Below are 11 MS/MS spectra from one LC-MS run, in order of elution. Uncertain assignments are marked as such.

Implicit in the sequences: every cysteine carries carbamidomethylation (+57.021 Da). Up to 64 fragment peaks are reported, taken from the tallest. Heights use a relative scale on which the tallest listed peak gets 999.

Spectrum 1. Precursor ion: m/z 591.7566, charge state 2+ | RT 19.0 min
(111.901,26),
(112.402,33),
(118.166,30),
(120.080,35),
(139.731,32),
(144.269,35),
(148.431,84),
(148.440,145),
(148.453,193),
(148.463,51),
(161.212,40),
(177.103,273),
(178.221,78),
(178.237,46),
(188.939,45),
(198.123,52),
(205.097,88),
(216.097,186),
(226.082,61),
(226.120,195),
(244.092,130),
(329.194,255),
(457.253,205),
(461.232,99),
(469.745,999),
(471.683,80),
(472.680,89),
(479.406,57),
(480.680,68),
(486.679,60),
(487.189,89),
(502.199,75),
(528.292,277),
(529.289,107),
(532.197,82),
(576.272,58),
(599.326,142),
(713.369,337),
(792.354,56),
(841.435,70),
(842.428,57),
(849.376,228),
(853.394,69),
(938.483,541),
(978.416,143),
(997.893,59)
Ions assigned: 576.272 (y5), 792.354 (y7 +TD), 849.376 (y8 +G), 978.416 (y9 +E), 205.097 (b2 +GF), 177.103 (a2), 120.080 (F immonium)
Candidate peptides:
1) GFEGTDSNNNK | 85%
Explained intensity: 14% | Bonds covered: 4 of 10 | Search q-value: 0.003 | Residues the ladder does not order: G1-F2, T5-D6, S7-K11

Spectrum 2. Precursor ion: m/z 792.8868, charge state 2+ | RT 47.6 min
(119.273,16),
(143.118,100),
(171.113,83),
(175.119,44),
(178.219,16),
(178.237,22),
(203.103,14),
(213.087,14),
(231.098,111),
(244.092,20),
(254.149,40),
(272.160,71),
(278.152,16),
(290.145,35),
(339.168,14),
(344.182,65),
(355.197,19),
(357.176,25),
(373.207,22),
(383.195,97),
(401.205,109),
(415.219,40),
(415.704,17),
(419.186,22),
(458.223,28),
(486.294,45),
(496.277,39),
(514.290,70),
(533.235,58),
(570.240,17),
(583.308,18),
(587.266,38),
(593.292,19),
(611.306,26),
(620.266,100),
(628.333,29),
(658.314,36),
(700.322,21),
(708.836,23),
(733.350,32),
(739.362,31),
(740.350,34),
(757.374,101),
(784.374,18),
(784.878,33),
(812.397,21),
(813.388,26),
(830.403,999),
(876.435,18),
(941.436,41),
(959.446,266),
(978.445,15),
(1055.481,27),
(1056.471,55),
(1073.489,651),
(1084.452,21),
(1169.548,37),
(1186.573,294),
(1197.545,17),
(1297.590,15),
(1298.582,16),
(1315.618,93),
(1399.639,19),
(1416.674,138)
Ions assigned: 175.119 (y1 +R), 419.186 (y3 +DE), 1399.639 (y11), 700.322 (y11^2+), 272.160 (b3 +IAS), 401.205 (b4 +E), 514.290 (b5 +L), 254.149 (b3-H2O), 383.195 (b4-H2O), 496.277 (b5-H2O), 812.397 (b7-H2O), 813.388 (b7-NH3), 373.207 (a4), 486.294 (a5)
Candidate peptides:
1) IASELRCHPTDER isolated at M+1 | 98%
Explained intensity: 14% | Bonds covered: 6 of 12 | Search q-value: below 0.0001 | Residues the ladder does not order: I1-A2, R6-T10, D11-E12

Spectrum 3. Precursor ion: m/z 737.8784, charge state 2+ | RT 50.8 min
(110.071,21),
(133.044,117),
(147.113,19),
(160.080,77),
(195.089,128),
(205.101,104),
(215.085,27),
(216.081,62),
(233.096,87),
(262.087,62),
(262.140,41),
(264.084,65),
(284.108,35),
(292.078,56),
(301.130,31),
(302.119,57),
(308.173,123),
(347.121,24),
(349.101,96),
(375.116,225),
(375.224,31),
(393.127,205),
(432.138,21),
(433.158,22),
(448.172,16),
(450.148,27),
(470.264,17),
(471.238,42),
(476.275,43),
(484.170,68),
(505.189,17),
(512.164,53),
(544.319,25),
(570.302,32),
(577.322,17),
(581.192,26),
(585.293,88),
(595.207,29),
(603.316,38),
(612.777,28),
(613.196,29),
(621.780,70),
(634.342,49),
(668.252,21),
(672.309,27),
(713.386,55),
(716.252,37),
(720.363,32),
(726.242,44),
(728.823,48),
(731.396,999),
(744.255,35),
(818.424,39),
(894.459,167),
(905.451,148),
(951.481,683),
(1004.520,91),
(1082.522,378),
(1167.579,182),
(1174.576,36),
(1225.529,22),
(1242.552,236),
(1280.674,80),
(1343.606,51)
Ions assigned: 603.316 (y5), 818.424 (y8 +GSA), 905.451 (y9 +S), 1004.520 (y10 +V), 1167.579 (y11 +Y), 1280.674 (y12 +I), 195.089 (b2 +GH), 308.173 (b3 +I), 471.238 (b4 +Y), 570.302 (b5 +V), 951.481 (b10-H2O), 110.071 (H immonium)
Candidate peptides:
1) GHIYVSGSAPSFPR | 80%

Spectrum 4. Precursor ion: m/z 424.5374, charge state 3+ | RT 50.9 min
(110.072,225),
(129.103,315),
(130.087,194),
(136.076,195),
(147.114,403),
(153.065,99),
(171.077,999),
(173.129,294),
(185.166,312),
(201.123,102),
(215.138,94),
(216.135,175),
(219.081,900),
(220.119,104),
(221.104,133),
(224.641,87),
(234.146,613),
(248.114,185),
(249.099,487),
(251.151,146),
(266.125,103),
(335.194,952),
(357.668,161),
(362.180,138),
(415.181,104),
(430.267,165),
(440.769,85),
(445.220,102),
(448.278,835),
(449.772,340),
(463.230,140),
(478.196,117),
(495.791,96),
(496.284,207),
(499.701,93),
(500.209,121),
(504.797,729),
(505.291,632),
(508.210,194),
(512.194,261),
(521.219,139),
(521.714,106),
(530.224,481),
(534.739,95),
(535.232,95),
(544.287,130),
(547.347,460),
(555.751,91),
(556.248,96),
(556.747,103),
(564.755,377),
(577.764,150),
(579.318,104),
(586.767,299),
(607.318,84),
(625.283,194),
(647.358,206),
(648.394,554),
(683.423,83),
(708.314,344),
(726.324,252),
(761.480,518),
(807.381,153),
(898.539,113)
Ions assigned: -
Candidate peptides: none found

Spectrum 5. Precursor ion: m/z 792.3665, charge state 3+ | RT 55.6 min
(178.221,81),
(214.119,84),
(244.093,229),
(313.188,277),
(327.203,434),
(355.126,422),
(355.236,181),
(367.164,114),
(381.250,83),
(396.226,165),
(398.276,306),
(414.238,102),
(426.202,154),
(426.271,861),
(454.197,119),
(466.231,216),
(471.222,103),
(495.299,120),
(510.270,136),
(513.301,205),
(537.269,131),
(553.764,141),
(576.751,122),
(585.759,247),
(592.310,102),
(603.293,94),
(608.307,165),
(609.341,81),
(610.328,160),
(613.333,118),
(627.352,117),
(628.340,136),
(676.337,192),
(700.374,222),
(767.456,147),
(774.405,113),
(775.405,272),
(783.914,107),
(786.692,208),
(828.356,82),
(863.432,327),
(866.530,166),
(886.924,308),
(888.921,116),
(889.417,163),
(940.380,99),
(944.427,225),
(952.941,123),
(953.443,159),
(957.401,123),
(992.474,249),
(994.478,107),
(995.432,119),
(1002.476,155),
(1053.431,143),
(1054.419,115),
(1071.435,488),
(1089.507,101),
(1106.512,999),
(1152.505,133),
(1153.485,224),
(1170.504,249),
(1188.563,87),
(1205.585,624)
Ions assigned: 613.333 (y5), 700.374 (y6 +S), 863.432 (y7 +Y), 992.474 (y8 +E), 1106.512 (y9 +N), 553.764 (y9^2+), 1205.585 (y10 +V), 603.293 (y10^2+), 888.921 (y15^2+), 952.941 (y16^2+ +Q), 1002.476 (y17^2+ +V), 244.093 (b2 +QN(+0.98)), 471.222 (b4 +QV), 828.356 (b7 +QDN), 957.401 (b8 +E), 1071.435 (b9 +N), 1170.504 (b10 +V), 1089.507 (y9-NH3), 1188.563 (y10-NH3), 944.427 (y16-NH3^2+), 355.126 (b3-NH3), 454.197 (b4-NH3), 940.380 (b8-NH3), 1053.431 (b9-H2O), 1054.419 (b9-NH3), 1152.505 (b10-H2O), 1153.485 (b10-NH3), 786.692 (precursor-NH3^3+), 214.119 (internal NV), 313.188 (internal NVV), 889.417 (y15^2+ M+1), 953.443 (y16^2+ M+1)
Candidate peptides:
1) QN(+0.98)QVQDNENVVNEYSSHLEK | 95%
Explained intensity: 54% | Bonds covered: 13 of 19 | Residues the ladder does not order: Q1-N2, D6-N7, S16-K20

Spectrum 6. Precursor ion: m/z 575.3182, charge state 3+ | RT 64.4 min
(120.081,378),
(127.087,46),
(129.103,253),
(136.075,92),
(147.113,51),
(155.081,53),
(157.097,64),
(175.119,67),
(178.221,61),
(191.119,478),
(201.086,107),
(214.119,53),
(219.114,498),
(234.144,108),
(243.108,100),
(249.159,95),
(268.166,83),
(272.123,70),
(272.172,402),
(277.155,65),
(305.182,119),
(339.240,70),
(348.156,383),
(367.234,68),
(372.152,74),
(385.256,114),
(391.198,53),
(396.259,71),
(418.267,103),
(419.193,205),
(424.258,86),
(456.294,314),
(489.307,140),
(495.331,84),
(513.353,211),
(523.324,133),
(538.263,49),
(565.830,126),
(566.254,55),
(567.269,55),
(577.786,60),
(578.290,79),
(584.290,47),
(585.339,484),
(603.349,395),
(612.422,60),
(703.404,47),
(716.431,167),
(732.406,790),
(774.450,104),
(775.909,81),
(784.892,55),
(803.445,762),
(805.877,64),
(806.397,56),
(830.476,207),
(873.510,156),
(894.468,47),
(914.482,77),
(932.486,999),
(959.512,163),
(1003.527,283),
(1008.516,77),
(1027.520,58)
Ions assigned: 147.113 (y1 +K), 234.144 (y2 +S), 305.182 (y3 +A), 418.267 (y4 +L), 489.307 (y5 +A), 603.349 (y6 +N), 716.431 (y7 +I), 830.476 (y8 +N), 959.512 (y9 +E), 157.097 (b2 +GV), 214.119 (b3 +G), 424.258 (b5 +PL), 523.324 (b6 +V), 894.468 (b9 +NQE), 1008.516 (b10 +N), 585.339 (y6-H2O), 775.909 (y15-NH3^2+), 129.103 (a2), 396.259 (a5), 495.331 (a6), 268.166 (internal GPL), 367.234 (internal VGPL), 372.152 (internal NQE)
Candidate peptides:
1) GVGPLVNQENINALASK | 99%
Explained intensity: 28% | Bonds covered: 13 of 16 | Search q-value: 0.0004 | Residues the ladder does not order: G1-V2, P4-L5, N7-Q8

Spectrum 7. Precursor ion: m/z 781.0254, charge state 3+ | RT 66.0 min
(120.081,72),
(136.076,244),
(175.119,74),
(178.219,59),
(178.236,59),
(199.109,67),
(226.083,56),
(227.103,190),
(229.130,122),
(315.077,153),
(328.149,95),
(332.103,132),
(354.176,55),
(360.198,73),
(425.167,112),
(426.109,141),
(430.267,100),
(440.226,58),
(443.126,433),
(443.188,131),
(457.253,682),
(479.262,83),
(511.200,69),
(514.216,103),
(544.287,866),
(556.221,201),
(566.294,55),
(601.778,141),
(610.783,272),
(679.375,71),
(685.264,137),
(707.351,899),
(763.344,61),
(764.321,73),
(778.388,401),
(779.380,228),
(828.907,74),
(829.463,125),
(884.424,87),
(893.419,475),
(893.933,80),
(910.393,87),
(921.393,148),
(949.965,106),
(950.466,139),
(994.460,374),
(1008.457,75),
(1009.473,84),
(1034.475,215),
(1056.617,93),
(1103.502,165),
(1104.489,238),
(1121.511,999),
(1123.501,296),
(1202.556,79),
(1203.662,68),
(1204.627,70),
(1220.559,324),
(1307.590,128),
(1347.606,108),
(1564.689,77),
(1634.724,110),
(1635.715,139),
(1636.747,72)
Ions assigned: 175.119 (y1 +R), 360.198 (y3 +GQ), 457.253 (y4 +P), 229.130 (y4^2+), 544.287 (y5 +S), 707.351 (y6 +Y), 354.176 (y6^2+), 778.388 (y7 +A), 893.419 (y8 +D), 994.460 (y9 +T), 1123.501 (y10 +E), 1220.559 (y11 +P), 610.783 (y11^2+), 1307.590 (y12 +S), 779.380 (y14^2+ +HL), 828.907 (y15^2+ +V), 949.965 (y17^2+ +LE), 332.103 (b3 +CGN), 556.221 (b5 +Q(-17.03)L), 685.264 (b6 +E), 921.393 (b8 +VH), 1034.475 (b9 +L), 1121.511 (b10 +S), 1347.606 (b12 +PE), 1634.724 (b15 +TDA), 440.226 (y4-NH3), 1202.556 (y11-H2O), 601.778 (y11-H2O^2+), 884.424 (y16-H2O^2+), 315.077 (b3-NH3), 426.109 (b4-NH3), 1103.502 (b10-H2O), 1104.489 (b10-NH3), 199.109 (internal PE-CO), 226.083 (internal NQ(-17.03)), 227.103 (internal PE), 328.149 (internal PET), 479.262 (internal LEVH), 514.216 (internal PETDA), 136.076 (Y immonium), 950.466 (y17^2+ M+1), 1635.715 (b15 M+1)
Candidate peptides:
1) CGNQ(-17.03)LEVHLSPETDAYSPGQR | 55%
2) CGN(-17.03)QLEVHLSPETDAYSPGQR | 20%

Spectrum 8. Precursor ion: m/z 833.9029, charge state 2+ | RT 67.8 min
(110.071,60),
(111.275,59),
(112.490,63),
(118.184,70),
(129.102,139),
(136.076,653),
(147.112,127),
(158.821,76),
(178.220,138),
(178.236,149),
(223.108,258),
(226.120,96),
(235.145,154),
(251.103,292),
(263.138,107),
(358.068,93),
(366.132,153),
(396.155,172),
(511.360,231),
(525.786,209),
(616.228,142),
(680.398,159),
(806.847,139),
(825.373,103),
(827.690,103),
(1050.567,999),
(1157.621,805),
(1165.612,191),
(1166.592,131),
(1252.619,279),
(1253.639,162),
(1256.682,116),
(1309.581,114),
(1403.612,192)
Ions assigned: 147.112 (y1 +K), 680.398 (y6), 1050.567 (y9 +PCI), 525.786 (y9^2+), 1165.612 (y10 +D), 1252.619 (y11 +S), 251.103 (b2 +YS), 616.228 (b5 +YSD), 129.102 (y1-H2O), 396.155 (b3-H2O), 223.108 (a2), 366.132 (internal YSD), 136.076 (Y immonium)
Candidate peptides:
1) YSYSDPCIIVSYAK isolated at M+1 | 90%
Explained intensity: 54% | Bonds covered: 6 of 13 | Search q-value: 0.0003 | Residues the ladder does not order: Y1-S2, P6-I8, I9-A13

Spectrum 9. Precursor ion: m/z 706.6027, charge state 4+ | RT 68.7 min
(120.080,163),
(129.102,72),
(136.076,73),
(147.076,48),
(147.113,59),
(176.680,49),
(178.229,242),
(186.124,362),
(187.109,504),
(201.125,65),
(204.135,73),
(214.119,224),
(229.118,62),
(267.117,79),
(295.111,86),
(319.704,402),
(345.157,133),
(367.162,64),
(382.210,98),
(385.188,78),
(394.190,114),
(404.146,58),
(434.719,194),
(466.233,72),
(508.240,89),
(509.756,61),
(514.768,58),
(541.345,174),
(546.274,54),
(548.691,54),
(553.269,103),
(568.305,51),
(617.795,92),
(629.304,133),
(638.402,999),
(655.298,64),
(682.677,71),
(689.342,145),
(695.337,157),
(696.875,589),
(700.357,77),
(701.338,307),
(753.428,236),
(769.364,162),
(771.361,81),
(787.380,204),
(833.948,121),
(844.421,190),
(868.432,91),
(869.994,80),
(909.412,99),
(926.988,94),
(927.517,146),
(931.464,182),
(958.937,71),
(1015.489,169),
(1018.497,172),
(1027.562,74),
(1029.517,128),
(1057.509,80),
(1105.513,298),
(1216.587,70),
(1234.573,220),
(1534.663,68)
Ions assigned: 541.345 (y5), 638.402 (y6 +P), 319.704 (y6^2+), 753.428 (y7 +D), 833.948 (y15^2+), 926.988 (y17^2+ +DA), 214.119 (b2 +NV), 345.157 (b3 +M), 655.298 (b5 +YF), 186.124 (a2), 120.080 (F immonium), 136.076 (Y immonium)
Candidate peptides:
1) NVMYFGGNSDASTIKENQIDPPVVAR isolated at M+1 | 90%
Explained intensity: 31% | Bonds covered: 8 of 25 | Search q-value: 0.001 | Residues the ladder does not order: N1-V2, Y4-F5, G6-S9, D10-A11, S12-I19, P22-R26

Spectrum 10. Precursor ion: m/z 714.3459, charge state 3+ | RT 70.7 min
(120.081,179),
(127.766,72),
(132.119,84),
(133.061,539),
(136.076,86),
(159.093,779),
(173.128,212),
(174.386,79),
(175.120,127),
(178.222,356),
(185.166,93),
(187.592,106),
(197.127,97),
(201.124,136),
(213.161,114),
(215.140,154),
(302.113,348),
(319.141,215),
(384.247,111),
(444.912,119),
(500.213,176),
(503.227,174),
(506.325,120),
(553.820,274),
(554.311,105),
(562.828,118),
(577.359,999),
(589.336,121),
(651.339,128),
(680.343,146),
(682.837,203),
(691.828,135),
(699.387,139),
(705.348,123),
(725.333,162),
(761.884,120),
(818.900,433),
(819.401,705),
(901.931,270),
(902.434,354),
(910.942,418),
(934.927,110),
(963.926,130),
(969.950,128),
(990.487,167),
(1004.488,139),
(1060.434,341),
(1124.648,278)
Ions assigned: 133.061 (y1 +N), 319.141 (y2 +W), 503.227 (y4 +PS), 506.325 (b4), 577.359 (b5 +A), 651.339 (b11^2+), 818.900 (b14^2+ +GYD), 910.942 (b16^2+ +PS), 302.113 (y2-NH3), 120.081 (b2-NH3^2+), 901.931 (b16-H2O^2+), 902.434 (b16-NH3^2+), 136.076 (Y immonium), 159.093 (W immonium), 819.401 (b14^2+ M+1)
Candidate peptides:
1) RVHLAPPQTWDGYDPSWN isolated at M+2 | 90%
Explained intensity: 54% | Bonds covered: 6 of 17 | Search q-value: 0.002 | Residues the ladder does not order: R1-L4, P6-D11, G12-D14, P15-S16

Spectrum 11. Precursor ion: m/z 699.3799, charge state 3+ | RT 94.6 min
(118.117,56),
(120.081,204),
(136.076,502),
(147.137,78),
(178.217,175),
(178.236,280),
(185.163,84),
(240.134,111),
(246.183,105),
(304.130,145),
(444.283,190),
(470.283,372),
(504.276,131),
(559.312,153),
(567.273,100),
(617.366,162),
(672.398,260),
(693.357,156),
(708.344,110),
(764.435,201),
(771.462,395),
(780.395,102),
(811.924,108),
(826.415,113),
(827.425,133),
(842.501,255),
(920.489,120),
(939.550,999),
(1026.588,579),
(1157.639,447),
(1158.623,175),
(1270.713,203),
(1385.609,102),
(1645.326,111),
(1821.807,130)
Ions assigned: 444.283 (y4), 559.312 (y5 +D), 672.398 (y6 +I), 771.462 (y7 +V), 842.501 (y8 +A), 939.550 (y9 +P), 470.283 (y9^2+), 1026.588 (y10 +S), 1157.639 (y11 +M), 1270.713 (y12 +L), 304.130 (b3-H2O), 708.344 (b7-H2O), 920.489 (b9-H2O), 120.081 (F immonium), 136.076 (Y immonium)
Candidate peptides:
1) ASYFGSIVLMSPAVIDSPLK isolated at M+1 | 90%
Explained intensity: 65% | Bonds covered: 9 of 19 | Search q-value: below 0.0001 | Residues the ladder does not order: A1-V8, S17-K20

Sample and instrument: Proteins were subjected to digestion with trypsin. Instrument and fragmentation method: Orbitrap Fusion Lumos, HCD.